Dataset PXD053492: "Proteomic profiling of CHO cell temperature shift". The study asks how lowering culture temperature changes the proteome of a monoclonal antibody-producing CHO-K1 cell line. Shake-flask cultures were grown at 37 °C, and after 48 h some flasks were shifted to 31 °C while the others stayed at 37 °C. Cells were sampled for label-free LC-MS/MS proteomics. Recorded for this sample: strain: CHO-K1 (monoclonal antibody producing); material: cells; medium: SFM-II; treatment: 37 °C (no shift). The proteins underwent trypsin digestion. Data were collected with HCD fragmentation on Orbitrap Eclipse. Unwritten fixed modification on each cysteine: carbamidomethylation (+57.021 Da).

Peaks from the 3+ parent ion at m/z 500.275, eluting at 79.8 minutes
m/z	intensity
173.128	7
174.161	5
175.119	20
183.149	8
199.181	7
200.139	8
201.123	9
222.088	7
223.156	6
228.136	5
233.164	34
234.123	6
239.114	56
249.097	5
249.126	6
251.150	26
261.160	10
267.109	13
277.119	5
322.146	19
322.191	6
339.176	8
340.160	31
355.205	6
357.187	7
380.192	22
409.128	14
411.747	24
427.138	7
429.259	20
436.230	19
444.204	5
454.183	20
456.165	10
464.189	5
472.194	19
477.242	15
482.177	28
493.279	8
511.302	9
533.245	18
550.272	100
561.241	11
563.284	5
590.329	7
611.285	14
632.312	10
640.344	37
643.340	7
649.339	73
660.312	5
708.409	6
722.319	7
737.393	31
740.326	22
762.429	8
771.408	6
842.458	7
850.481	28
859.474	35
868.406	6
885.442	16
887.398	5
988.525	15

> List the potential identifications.
FLLHEPIVNNFR
Match probability: 99%

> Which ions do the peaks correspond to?
- 175.119: y1
- 322.191: y2
- 436.230: y3
- 550.272: y4
- 649.339: y5
- 762.429: y6
- 859.474: y7
- 988.525: y8
- 261.160: b2
- 511.302: b4
- 640.344: b5
- 737.393: b6
- 850.481: b7
- 533.245: y4-NH3
- 632.312: y5-NH3
- 842.458: y7-NH3
- 233.164: a2
- 223.156: int(LH-CO)
- 239.114: int(HE-CO)
- 249.097: int(HE-H2O)
- 251.150: int(LH)
- 267.109: int(HE)
- 380.192: int(LHE)
- 477.242: int(LHEP)
- 493.279: int(LLHE)

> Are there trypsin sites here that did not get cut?
Missed sites: 0.

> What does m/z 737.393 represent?
m/z 737.393: b6, the first 6 residues (FLLHEP), charge 1+.

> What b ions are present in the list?
b2, b4, b5, b6 and b7.

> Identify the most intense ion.
Ion: y4. m/z: 550.272. Corresponds to the last 4 residues (NNFR), charge 1+.